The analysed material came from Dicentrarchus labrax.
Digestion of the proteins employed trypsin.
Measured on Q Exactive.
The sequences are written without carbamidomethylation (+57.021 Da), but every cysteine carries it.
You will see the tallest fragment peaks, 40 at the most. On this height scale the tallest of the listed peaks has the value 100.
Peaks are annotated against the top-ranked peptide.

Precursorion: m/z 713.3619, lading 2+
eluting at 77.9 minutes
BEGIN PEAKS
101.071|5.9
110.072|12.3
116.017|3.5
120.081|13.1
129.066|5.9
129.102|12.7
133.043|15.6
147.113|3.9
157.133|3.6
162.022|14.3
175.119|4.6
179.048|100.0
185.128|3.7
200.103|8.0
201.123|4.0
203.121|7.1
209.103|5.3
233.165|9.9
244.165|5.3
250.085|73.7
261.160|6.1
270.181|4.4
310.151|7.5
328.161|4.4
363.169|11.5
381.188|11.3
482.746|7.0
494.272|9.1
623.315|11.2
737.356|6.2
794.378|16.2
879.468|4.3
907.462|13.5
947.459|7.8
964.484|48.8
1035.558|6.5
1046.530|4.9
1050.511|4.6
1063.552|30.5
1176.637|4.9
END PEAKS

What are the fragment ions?
179.048 y1, 250.085 y2, 964.484 b10, 1063.552 b11, 794.378 b8, 133.043 immonium C(cam), 907.462 b9, 110.072 immonium H, 363.169 y3, 381.188 b4, 623.315 b6, 494.272 b5, 947.459 b10-NH3, 310.151 b3, 482.746 b10²⁺, 1035.558 a11, 737.356 b7, 209.103 int AH, 1176.637 b12, 1046.530 b11-NH3, 270.181 int LGV, 879.468 a9, 185.128 int AL, 157.133 int AL-CO

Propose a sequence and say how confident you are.
TAHALENGLGVIAC [confident, 99%]

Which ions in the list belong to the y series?
y1, y2 and y3.

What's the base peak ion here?
The peak at m/z 179.048 is the ion y1, which here means the last residue (C), charge 1+.